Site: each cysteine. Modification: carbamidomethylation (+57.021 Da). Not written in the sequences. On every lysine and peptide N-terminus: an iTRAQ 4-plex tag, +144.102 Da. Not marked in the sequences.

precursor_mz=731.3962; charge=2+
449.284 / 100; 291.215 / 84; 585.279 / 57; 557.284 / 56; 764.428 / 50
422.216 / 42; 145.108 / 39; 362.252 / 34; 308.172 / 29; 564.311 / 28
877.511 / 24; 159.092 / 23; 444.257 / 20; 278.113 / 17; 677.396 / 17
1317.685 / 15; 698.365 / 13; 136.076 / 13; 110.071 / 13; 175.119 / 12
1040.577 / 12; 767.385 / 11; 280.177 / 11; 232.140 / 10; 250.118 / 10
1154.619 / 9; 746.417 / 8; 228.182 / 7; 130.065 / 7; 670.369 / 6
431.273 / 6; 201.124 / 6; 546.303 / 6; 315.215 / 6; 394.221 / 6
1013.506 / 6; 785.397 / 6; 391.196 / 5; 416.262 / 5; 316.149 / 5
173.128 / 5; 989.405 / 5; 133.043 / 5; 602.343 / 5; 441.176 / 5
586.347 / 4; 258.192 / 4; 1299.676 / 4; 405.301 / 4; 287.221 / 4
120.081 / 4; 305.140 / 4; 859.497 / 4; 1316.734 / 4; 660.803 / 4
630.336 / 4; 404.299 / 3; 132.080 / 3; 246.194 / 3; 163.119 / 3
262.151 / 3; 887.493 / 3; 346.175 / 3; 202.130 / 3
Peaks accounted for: [(291.215, "y1+"), (362.252, "y2+"), (449.284, "y3+"), (564.311, "y4+"), (677.396, "y5+"), (764.428, "y6+"), (877.511, "y7+"), (1040.577, "y8+"), (1154.619, "y9+"), (308.172, "b1+"), (422.216, "b2+"), (585.279, "b3+"), (698.365, "b4+"), (785.397, "b5+"), (1013.506, "b7+"), (431.273, "y3-H2O+"), (546.303, "y4-H2O+"), (746.417, "y6-H2O+"), (859.497, "y7-H2O+"), (767.385, "b5-H2O+"), (280.177, "a1+"), (394.221, "a2+"), (557.284, "a3+"), (670.369, "a4+"), (173.128, "internal LS-CO"), (201.124, "internal LS"), (250.118, "internal NY-CO"), (278.113, "internal NY"), (316.149, "internal SLD"), (391.196, "internal NYL"), (136.076, "immonium Y"), (145.108, "cleaved tag")]
Candidates, best first: {"YNYLSLDSAK": "99%"}
Elemental formula: C61[13C]6H104N14[15N]2O20
Precursor mass error: +1.6 ppm
Share of listed intensity explained: 78%
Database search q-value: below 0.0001
Residues whose order the peaks leave open: none

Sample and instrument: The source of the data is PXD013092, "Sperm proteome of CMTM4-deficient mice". Organism of origin: Mus musculus. Conditions of this sample: material: sperm; itraq mix: Cmtm4 knockout and wild type. The proteins underwent trypsin digestion. Instrument for these spectra: Q Exactive.